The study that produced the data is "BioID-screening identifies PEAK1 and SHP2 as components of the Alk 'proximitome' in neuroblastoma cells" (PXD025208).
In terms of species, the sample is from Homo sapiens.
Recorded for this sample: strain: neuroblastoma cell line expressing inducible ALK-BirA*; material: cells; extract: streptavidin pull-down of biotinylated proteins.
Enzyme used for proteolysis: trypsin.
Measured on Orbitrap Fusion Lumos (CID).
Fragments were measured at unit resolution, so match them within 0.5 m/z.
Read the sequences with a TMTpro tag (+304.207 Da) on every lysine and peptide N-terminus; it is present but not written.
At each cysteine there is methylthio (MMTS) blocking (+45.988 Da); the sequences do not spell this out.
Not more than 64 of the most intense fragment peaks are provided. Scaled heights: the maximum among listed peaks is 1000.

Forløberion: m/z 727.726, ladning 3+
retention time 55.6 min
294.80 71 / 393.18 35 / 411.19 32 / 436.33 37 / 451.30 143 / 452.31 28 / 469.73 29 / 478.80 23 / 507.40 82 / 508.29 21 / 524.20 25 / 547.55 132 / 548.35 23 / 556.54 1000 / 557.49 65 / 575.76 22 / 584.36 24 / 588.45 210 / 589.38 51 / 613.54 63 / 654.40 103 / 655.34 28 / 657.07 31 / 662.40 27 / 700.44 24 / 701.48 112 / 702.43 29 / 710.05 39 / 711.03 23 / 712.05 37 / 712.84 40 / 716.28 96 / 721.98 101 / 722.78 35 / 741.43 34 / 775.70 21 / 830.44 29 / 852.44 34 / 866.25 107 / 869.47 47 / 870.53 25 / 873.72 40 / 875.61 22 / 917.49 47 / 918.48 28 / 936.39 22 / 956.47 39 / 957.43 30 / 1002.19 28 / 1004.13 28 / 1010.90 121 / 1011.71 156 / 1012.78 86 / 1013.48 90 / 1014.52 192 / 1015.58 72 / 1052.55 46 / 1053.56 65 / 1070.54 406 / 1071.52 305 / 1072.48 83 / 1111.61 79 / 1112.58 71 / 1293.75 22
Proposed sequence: MAFSQSNPPSELHK
P(correct): 0.99
Molecular formula: C84[13C]14H155N21[15N]4O28S
Theoretical neutral mass: 2180.1545 Da
Backbone bonds with an ion: 13 of 13
From protein: ALK tyrosine kinase receptor (ALK, Q9UM73)
Location: 1478-1491
Neutral mass: 2180.156 Da
Peptide ends: one end was not made by the enzyme
Annotation: 556.54 is y7++, 1070.54 is b7+, 1071.52 is b7+ isotope, 588.45 is y2+, 1014.52 is y6+, 451.30 is y1+, 547.55 is y7-H2O++, 701.48 is y3+, 866.25 is b13++, 654.40 is b3+, 721.98 is precursor-H2O+++, 507.40 is b2+, 1111.61 is y7+, 1015.58 is y6+ isotope, 294.80 is y2++, 1053.56 is b7-NH3+, 613.54 is y8++, 589.38 is y2+ isotope, 917.49 is y5+, 869.47 is b5+, 1052.55 is b7-H2O+, 873.72 is y13++, 956.47 is b6+, 436.33 is b1+, 741.43 is b4+, 852.44 is b5-NH3+, 657.07 is y9++, 957.43 is b6+ isotope, 702.43 is y3+ isotope, 830.44 is y4+, 918.48 is y5+ isotope, 655.34 is b3+ isotope, 452.31 is y1+ isotope, 870.53 is b5+ isotope, 584.36 is b8++, 508.29 is b2+ isotope